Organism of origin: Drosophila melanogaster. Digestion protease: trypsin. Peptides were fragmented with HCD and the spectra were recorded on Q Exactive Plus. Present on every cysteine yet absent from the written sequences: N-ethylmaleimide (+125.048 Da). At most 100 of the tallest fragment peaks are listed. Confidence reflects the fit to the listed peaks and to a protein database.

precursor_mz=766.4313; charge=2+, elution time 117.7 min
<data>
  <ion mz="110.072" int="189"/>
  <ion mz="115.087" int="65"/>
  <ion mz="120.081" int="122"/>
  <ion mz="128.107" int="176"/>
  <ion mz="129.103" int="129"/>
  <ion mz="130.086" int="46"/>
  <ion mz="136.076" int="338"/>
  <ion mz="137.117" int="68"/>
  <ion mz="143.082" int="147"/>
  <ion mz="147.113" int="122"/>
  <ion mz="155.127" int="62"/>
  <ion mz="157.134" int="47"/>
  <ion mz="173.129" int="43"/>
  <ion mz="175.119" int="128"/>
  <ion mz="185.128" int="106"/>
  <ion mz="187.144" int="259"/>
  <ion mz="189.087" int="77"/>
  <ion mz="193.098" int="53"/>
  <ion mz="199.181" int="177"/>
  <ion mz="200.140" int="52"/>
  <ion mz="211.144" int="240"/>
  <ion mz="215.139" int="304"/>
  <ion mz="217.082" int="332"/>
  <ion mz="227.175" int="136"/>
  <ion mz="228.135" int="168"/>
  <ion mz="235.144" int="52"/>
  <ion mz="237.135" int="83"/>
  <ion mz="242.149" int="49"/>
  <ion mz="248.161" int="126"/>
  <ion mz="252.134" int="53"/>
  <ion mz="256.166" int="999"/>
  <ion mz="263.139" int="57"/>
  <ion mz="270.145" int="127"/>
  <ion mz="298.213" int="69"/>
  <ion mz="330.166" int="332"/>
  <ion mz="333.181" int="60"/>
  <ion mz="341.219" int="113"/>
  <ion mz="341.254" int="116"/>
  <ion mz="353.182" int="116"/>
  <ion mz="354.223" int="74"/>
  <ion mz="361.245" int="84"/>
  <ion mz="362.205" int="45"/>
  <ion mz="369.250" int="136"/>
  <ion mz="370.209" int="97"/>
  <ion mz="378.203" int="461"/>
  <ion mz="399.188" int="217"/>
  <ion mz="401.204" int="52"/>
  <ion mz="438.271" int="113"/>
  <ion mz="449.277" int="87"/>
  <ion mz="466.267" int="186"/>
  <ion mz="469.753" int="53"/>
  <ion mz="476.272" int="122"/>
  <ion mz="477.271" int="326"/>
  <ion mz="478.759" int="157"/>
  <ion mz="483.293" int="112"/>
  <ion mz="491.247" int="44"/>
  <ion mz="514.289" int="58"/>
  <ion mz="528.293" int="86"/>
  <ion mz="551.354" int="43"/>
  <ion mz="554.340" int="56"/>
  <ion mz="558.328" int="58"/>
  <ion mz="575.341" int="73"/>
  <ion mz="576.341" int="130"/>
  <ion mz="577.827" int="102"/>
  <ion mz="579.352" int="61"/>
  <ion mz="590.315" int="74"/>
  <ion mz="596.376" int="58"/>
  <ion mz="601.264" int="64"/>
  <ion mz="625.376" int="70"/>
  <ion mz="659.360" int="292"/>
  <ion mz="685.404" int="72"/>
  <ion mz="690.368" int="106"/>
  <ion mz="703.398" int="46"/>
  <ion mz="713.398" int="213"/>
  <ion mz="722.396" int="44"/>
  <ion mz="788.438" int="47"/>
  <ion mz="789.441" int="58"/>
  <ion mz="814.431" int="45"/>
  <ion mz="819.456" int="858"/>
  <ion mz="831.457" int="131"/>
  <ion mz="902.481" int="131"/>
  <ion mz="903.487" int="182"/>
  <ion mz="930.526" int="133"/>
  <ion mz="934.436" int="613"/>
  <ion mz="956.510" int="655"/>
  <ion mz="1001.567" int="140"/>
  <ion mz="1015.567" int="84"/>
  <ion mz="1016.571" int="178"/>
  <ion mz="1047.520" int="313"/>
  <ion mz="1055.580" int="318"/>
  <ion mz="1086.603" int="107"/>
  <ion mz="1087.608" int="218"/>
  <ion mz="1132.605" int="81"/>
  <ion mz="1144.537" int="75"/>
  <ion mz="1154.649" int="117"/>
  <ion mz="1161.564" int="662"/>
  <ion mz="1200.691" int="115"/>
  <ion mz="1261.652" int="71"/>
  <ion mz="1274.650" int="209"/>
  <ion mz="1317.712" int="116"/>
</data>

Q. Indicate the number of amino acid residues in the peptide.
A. It contains 12 residues.

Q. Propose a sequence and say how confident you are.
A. TLYVVHPTWFIR, fairly confident, 90%

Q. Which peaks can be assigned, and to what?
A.
110.07 → imm(H)
120.08 → imm(F)
136.08 → imm(Y)
175.12 → y1
187.14 → a2
215.14 → b2
362.21 → YVV internal
378.20 → b3
449.28 → a4
469.75 → y7-H2O^2+
477.27 → b4
478.76 → y7^2+
528.29 → y8^2+
558.33 → b5-H2O
576.34 → b5
577.83 → y9^2+
659.36 → y10^2+
685.40 → a6
713.40 → b6
722.40 → y5
819.46 → y6
956.51 → y7
1055.58 → y8
1154.65 → y9
1317.71 → y10
Probably co-isolated: AALLNLDEDVDLTK/2 at m/z 765.41, with b2 143.08, y1 147.11, y2 248.16, b3 256.17, y3 361.25, b4 369.25, y4 476.27, b5 483.29, y5 575.34, b6 596.38, y6 690.37, y8 934.44, y9 1047.52, y10 1161.56, y11 1274.65